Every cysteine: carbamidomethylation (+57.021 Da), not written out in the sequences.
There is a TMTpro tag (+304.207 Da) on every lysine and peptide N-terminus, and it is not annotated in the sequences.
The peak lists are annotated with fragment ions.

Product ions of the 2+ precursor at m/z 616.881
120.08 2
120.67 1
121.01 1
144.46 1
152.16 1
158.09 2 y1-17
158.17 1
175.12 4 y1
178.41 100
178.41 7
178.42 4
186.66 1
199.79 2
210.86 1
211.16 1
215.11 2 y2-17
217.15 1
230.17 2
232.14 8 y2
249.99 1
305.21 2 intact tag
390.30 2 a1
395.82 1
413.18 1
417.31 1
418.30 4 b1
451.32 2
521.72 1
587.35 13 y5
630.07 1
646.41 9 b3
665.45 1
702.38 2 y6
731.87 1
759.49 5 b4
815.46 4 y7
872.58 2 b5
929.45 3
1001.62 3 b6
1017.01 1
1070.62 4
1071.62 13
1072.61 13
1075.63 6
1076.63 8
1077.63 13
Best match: ILDLLEGR
Confidence: almost certain, 99%
Molecular formula: C49[13C]7H98N12[15N]2O16 | Monoisotopic mass: 1231.7461 Da | Matched intensity: 24% | Bonds covered: 7 of 7 | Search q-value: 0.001 | Source protein: POC1 centriolar protein homolog B (POC1B, Q8TC44) | Species: Homo sapiens | Precursor neutral mass: 1231.747 Da | Order taken from the database: none

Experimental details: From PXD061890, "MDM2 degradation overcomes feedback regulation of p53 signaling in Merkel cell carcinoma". The material is from Homo sapiens. The digest was prepared with trypsin. Precursors were fragmented using HCD; instrument: Orbitrap Fusion Lumos.